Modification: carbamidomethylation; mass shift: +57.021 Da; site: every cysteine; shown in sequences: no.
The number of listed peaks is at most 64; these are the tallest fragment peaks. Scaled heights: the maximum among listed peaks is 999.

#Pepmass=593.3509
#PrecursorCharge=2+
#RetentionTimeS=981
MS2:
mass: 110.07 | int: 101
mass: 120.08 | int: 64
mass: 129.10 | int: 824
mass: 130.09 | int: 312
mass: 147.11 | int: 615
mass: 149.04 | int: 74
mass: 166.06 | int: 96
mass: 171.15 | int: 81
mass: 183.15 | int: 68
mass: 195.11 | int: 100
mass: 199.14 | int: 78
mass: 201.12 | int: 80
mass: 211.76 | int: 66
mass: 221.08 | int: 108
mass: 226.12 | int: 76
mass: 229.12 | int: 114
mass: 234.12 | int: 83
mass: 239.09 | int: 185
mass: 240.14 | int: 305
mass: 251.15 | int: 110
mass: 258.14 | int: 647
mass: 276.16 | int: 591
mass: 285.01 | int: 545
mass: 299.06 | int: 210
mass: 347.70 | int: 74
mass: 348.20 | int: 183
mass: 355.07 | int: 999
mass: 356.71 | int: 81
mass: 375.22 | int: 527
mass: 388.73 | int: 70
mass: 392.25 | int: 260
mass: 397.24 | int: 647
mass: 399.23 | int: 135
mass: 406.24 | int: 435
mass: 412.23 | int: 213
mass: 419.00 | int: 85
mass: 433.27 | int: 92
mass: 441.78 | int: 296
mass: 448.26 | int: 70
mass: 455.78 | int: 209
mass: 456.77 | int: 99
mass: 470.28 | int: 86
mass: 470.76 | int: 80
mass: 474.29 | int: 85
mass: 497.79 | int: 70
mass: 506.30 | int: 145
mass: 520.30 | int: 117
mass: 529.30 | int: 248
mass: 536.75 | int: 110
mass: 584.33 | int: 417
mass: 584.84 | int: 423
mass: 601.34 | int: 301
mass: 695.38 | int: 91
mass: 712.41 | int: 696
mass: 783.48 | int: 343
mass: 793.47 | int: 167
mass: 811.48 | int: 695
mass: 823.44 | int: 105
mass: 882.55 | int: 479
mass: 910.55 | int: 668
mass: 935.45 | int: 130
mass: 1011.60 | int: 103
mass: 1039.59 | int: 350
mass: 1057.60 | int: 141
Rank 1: RIEANKVVEK, 99%
Modifications: none
Elemental formula: C51H92N16O16
Mass error: -0.4 ppm
Matched intensity: 63%
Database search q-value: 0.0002
Protein match: 3-deoxy-D-arabino-heptulosonate 7-phosphate synthase (aroF1, Q187E1)
Taxon: Clostridioides difficile
Precursor neutral mass: 1184.687 Da
Residues the ladder does not order: R1-E3, N5-K6
Fragment ions: 129.10 (y1-18); 130.09 (y1-17); 147.11 (y1); 171.15 (internal-VV-28); 199.14 (internal-VV); 201.12 (internal-VE-28); 229.12 (internal-VE); 258.14 (y2-18); 276.16 (y2); 347.70 (b6-18^2); 348.20 (b6-17^2); 356.71 (b6^2); 375.22 (y3); 397.24 (b7-18^2); 399.23 (b3); 406.24 (b7^2); 455.78 (b8^2); 470.28 (b4); 474.29 (y4); 506.30 (y9-18^2); 520.30 (b9^2); 584.84 (parent-17^2); 695.38 (b6-17); 712.41 (b6); 783.48 (a7); 793.47 (b7-18); 811.48 (b7); 882.55 (a8); 910.55 (b8); 1011.60 (a9); 1039.59 (b9)

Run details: organism=Clostridioides difficile 630. Sample details: strain: 630; material: spores; extract: total spore proteins, urea 8 M. Protease: trypsin. Precursors were fragmented using HCD; instrument: Q Exactive HF.